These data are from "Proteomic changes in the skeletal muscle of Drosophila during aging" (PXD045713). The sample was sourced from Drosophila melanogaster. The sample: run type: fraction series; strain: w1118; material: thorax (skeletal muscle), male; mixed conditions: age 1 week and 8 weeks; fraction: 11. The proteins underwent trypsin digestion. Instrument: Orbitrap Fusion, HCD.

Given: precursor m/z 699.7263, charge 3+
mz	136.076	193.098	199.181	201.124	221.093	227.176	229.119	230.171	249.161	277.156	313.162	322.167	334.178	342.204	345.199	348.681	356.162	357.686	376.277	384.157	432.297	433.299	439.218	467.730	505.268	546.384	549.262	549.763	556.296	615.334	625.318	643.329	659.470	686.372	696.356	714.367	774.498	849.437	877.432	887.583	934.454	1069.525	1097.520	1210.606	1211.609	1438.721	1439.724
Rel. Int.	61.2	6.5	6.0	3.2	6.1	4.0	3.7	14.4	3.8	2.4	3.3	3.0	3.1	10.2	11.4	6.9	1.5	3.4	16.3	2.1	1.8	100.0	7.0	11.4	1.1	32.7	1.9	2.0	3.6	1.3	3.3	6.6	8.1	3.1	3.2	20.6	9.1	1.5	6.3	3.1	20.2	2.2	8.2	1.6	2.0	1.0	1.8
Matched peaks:
- imm Y, 136.076
- int. YG-CO, 193.098
- int. LL-CO, 199.181
- int. LD-CO, 201.124
- int. YG, 221.093
- int. LL, 227.176
- int. LD, 229.119
- intact tag, 230.171
- int. YL-CO, 249.161
- int. YL, 277.156
- int. GYL, 334.178
- int. LLD, 342.204
- b1, 345.199
- y1, 376.277
- int. YGY, 384.157
- y2, 433.299
- int. YLLD, 505.268
- y3, 546.384
- b3, 556.296
- a4, 615.334
- b4-H2O, 625.318
- b4, 643.329
- y4, 659.470
- a5, 686.372
- b5-H2O, 696.356
- b5, 714.367
- y5, 774.498
- a6, 849.437
- b6, 877.432
- y6, 887.583
- b7, 934.454
- a8, 1069.525
- b8, 1097.520
- b9, 1210.606
- b9 M+1, 1211.609
- b11, 1438.721
Proposed peptide: (tmt)-DPNSAYGYLLDLLGK(tmt)
Estimated confidence: very strong
Other candidates: nothing close
Monoisotopic mass: 2096.1560 Da; Error: +0.5 ppm; Matched intensity: 90%; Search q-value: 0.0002